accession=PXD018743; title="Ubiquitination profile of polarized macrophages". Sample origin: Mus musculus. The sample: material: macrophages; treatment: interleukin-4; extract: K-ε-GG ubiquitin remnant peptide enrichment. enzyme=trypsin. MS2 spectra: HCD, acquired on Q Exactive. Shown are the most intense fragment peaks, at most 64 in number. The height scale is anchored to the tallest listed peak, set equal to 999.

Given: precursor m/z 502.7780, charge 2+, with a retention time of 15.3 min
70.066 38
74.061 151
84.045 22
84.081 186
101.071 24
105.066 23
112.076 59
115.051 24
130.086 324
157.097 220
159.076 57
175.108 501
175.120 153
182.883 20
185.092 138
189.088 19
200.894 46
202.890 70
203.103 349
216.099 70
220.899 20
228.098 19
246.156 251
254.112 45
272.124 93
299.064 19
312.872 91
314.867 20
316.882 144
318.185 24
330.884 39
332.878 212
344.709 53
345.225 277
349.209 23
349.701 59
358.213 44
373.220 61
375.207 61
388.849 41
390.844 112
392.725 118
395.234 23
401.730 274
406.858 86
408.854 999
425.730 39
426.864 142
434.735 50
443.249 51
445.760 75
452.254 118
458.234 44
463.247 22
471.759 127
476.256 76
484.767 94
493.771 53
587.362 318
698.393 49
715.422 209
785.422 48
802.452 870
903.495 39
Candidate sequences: {"TTSQK[GG]VAR": 0.99}
Modifications: a diglycine remnant of ubiquitin on K5; Chemical formula: C40H73N15O15; Monoisotopic mass: 1003.5411 Da; Mass error: +0.4 ppm; Cleavages seen: 7 of 7
Annotation: 802.452: y(6); 175.108: a(2); 203.103: b(2); 587.362: y(4); 345.225: y(3); 401.730: y(6)^2+; 246.156: y(2); 715.422: y(5); 175.120: y(1); 74.061: a(1); 185.092: b(2)-18; 452.254: y(7)^2+; 392.725: y(6)-18^2+; 272.124: b(3)-18; 216.099: internal-SQ; 349.701: y(5)-17^2+; 493.771: precursor-18^2+; 443.249: y(7)-18^2+; 698.393: y(5)-17; 785.422: y(6)-17; 358.213: y(5)^2+; 458.234: internal-SQK[GG]; 903.495: y(7); 101.071: immonium Q; 84.045: immonium Q-17; 189.088: internal-TS